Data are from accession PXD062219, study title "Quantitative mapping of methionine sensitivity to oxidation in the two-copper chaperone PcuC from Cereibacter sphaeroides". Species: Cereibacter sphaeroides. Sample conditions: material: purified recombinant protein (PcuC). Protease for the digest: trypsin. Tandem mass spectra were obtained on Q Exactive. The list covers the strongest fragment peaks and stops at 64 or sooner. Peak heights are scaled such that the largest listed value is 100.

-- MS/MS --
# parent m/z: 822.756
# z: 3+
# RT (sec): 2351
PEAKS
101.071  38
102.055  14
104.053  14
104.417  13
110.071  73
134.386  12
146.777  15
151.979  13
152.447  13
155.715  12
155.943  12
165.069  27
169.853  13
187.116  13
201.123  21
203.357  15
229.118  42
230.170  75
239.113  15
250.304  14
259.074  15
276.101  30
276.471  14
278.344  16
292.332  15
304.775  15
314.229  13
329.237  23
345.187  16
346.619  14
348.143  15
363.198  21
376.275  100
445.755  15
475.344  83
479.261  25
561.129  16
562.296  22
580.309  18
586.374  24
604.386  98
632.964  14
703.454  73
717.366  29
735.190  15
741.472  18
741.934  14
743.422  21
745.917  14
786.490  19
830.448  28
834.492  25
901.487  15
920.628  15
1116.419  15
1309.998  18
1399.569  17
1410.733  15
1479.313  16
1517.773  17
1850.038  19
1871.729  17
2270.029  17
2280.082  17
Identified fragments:
y1	376.275
y2	475.344
y3	604.386
y4	703.454
y5	834.492
b2	229.118
b4	479.261
b5	580.309
b6	717.366
b7	830.448
b8	901.487
y3-H2O	586.374
b5-H2O	562.296
a2	201.123
internal HT	239.113
internal M[Oxidation]Q	276.101
imm. Q	101.071
imm. E	102.055
imm. M	104.053
imm. H	110.071
intact tag	230.170
Leading candidate: VELHTHLAGQDGVM[Oxidation]QMVEVK[TMT6plex] (confidence 90%)
Modified residues: oxidation on M14 and a TMT 6/10/11-plex tag on K20; Calculated mass: 2465.2610 Da; Share of listed intensity explained: 56%; Bond coverage: 11 of 19; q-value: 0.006; Residues the ladder does not order: V1-E2, L3-H4, G9-Q15